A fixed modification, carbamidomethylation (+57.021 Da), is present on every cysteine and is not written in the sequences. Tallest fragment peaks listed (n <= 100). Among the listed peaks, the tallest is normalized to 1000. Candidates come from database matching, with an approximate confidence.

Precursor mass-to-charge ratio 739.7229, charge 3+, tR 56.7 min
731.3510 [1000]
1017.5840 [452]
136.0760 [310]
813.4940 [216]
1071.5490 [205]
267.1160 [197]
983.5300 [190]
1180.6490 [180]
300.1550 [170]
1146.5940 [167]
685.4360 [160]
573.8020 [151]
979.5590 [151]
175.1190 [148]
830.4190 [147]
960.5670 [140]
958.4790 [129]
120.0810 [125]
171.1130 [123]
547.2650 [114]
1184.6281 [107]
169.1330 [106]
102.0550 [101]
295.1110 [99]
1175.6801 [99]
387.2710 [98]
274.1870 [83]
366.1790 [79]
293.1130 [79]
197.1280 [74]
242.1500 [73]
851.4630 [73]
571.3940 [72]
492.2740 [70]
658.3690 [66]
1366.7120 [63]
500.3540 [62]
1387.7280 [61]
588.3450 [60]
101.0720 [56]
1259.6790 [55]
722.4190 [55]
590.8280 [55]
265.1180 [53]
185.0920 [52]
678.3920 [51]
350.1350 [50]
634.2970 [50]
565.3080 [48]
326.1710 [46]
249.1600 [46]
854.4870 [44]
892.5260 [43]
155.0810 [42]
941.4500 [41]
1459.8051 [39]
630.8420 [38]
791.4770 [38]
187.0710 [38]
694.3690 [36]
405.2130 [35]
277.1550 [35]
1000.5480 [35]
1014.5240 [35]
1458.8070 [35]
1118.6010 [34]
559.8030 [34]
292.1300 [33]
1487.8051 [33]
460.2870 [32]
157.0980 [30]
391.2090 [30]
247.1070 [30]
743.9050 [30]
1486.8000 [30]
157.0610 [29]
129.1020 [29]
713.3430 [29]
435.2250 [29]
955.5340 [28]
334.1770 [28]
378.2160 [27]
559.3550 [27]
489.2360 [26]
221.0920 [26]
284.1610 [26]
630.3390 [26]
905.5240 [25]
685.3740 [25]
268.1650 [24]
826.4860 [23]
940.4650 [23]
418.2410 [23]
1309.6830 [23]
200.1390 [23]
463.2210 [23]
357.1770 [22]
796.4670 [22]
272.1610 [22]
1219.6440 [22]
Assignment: FSRPGLPVEYLQVPSPSMGR
Posterior probability: 99%
Other candidates: n/a
PTMs: none
Chemical formula: C100H157N27O28S
Calculated mass: 2216.1412 Da
Intensity explained: 54%
Backbone bonds with an ion: 12 of 19
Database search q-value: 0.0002
Ion assignments: 101.0720 is Q immonium; 102.0550 is E immonium; 120.0810 is F immonium; 136.0760 is Y immonium; 155.0810 is internal PG; 157.0980 is internal PS-CO; 169.1330 is internal PV-CO; 175.1190 is y1+; 185.0920 is internal PS; 197.1280 is internal PV; 242.1500 is internal LQ; 249.1600 is internal YL-CO; 265.1180 is internal EY-CO; 268.1650 is internal PGL; 277.1550 is internal YL; 284.1610 is internal VPS; 293.1130 is internal EY; 326.1710 is internal PVE; 357.1770 is y7-H2O++; 366.1790 is y7++; 378.2160 is b7++; 391.2090 is b3+; 405.2130 is internal YLQ; 489.2360 is internal PVEY; 492.2740 is b9++; 547.2650 is y5+; 573.8020 is b10++; 630.3390 is b11++; 630.8420 is b11++ M+1; 634.2970 is y6+; 658.3690 is b6+; 685.3740 is b12-H2O++; 694.3690 is b12++; 713.3430 is y7-H2O+; 731.3510 is y7+; 743.9050 is b13++; 830.4190 is y8+; 854.4870 is b8+; 940.4650 is y9-H2O+; 941.4500 is y9-NH3+; 955.5340 is a9+; 958.4790 is y9+; 983.5300 is b9+; 1118.6010 is a10+; 1146.5940 is b10+; 1259.6790 is b11+; 1387.7280 is b12+; 1458.8070 is a13+; 1459.8051 is a13+ M+1; 1486.8000 is b13+; 1487.8051 is b13+ M+1
Further peaks fit a co-eluting peptide: LGEYGFQNALIVR, charge 2, m/z 740.41; its peaks: 171.1130 is b2+; 274.1870 is y2+; 300.1550 is b3+; 387.2710 is y3+; 463.2210 is b4+; 500.3540 is y4+; 571.3940 is y5+; 685.4360 is y6+; 813.4940 is y7+; 960.5670 is y8+; 1017.5840 is y9+; 1180.6490 is y10+; 1309.6830 is y11+; 1366.7120 is y12+

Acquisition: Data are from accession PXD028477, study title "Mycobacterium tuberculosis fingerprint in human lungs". The study covers Homo sapiens and Mycobacterium tuberculosis H37Rv. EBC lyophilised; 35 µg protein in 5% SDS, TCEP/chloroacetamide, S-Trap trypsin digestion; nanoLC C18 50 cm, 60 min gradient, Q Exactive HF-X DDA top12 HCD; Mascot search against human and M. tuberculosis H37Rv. Recorded for this sample: material: exhaled breath condensate; extract: total protein, trypsin digest. Proteins were cut into peptides with trypsin. The peptides were measured on Q Exactive HF-X.